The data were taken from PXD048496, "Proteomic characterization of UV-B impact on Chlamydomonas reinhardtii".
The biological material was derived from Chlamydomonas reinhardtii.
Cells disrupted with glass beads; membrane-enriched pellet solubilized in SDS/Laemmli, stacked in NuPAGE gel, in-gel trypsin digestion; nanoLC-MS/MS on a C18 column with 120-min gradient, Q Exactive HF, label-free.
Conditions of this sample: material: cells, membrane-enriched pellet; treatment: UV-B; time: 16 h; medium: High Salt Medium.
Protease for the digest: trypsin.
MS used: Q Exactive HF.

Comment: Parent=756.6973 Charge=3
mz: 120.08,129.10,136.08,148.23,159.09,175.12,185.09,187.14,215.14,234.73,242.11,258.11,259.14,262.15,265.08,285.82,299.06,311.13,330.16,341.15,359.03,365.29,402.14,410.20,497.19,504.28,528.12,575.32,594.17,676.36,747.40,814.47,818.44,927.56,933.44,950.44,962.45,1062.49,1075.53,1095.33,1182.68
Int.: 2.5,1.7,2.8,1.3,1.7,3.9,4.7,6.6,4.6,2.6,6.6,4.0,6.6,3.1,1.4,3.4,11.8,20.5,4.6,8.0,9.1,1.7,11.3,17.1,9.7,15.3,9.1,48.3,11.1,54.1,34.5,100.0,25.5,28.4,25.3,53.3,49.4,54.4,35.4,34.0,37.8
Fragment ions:
mz,ion
175.12,y1
185.09,b2
242.11,b3
258.11,DAA internal
262.15,y2
330.16,EIS internal
402.14,b4
504.28,y4
575.32,y5
676.36,y6
747.40,y7
818.44,y8
962.45,b9
1062.49,y10
1075.53,b10
Match: [Formyl]-GVGC[Carbamidomethyl]VPIHNLMEDAATAEISR - 85%
Elemental formula: C94H154N28O33S2; Calculated monoisotopic mass: 2267.0675 Da; Precursor error: +1.2 ppm; Share of listed intensity explained: 46%; Bonds covered: 13 of 20; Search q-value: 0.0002; Organism: Chlamydomonas reinhardtii; Observed mass: 2267.070 Da; Residues the ladder does not order: G1-V2, V5-N9, E12-D13, E18-I19